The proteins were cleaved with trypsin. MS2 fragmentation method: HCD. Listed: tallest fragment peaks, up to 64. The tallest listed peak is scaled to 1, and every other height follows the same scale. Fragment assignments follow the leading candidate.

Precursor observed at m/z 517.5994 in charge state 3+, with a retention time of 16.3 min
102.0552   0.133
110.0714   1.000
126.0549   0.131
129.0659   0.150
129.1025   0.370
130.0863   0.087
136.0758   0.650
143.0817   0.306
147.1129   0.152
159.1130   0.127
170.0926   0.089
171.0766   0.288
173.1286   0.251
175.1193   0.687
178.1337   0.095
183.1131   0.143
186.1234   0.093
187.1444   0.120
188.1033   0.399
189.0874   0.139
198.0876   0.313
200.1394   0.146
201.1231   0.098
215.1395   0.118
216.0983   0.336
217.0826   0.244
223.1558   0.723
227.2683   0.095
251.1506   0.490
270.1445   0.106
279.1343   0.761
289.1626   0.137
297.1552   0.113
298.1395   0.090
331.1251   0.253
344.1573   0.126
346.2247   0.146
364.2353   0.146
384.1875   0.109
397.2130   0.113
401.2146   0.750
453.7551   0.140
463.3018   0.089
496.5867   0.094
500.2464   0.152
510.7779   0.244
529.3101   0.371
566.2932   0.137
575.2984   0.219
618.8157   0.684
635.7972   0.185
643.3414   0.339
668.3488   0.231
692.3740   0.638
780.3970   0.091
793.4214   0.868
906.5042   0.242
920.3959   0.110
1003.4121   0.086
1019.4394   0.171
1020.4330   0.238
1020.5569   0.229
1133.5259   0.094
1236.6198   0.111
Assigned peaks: 175.1193 = y1+; 401.2146 = y3+; 529.3101 = y4+; 692.3740 = y5+; 793.4214 = y6+; 397.2130 = y6++; 906.5042 = y7+; 453.7551 = y7++; 1020.5569 = y8+; 510.7779 = y8++; 575.2984 = y9++; 1236.6198 = y10+; 618.8157 = y10++; 668.3488 = y11++; 216.0983 = b2+; 566.2932 = y9-H2O++; 198.0876 = b2-H2O+; 297.1552 = b3-H2O+; 298.1395 = b3-NH3+; 384.1875 = b4-H2O+; 188.1033 = a2+; 173.1286 = int. TV-CO; 183.1131 = int. TV-H2O; 187.1444 = int. LT-CO; 189.0874 = int. SE-CO; 201.1231 = int. TV; 215.1395 = int. LT; 217.0826 = int. SE; 331.1251 = int. SEN; 102.0552 = immonium E; 136.0758 = immonium Y
Suggested sequence: NTVSENLTYKPER
Confidence in the match: 99%
PTMs: none; Chemical formula: C66H107N19O24; Theoretical neutral mass: 1549.7736 Da; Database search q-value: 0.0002; Peptide ends: one end was not made by the enzyme